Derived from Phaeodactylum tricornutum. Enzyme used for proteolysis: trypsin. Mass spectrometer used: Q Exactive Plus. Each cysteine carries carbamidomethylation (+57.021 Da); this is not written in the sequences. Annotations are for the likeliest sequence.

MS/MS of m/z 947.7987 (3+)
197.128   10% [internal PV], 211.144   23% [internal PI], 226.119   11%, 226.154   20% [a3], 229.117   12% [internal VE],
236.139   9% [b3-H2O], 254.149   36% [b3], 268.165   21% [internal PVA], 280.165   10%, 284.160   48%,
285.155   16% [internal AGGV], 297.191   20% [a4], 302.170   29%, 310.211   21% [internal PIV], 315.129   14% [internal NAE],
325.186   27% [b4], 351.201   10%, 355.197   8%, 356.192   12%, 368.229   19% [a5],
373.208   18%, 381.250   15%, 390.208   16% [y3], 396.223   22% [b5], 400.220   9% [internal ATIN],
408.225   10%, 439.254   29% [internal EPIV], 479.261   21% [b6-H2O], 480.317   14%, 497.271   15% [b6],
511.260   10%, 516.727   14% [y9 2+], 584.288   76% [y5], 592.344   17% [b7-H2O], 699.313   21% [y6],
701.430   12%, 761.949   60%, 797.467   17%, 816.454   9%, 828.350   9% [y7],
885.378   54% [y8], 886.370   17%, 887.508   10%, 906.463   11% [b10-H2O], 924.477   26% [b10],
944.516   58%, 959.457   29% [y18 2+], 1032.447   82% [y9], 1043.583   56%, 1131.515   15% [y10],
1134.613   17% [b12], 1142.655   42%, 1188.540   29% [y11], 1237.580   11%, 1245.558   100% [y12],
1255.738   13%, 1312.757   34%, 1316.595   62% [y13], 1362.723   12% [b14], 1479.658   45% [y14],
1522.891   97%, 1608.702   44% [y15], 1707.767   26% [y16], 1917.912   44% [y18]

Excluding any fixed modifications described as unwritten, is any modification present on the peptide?
No, none to report.

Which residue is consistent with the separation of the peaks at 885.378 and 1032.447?
Observed 147.069, residue mass 147.068, matched to phenylalanine (F).

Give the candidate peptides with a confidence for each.
GPVAATINAEPIVEYAGGVFGEDGHSQR
Chance of being right: 99%
Not ruled out: none close
Probably co-isolated: STLAPLGLVVGADELVGKR [z=2] - b3 302.170, b4 373.208, y6 701.430, y7 816.454, y9 944.516, y10 1043.583, y11 1142.655, y12 1255.738, y13 1312.757, y15 1522.891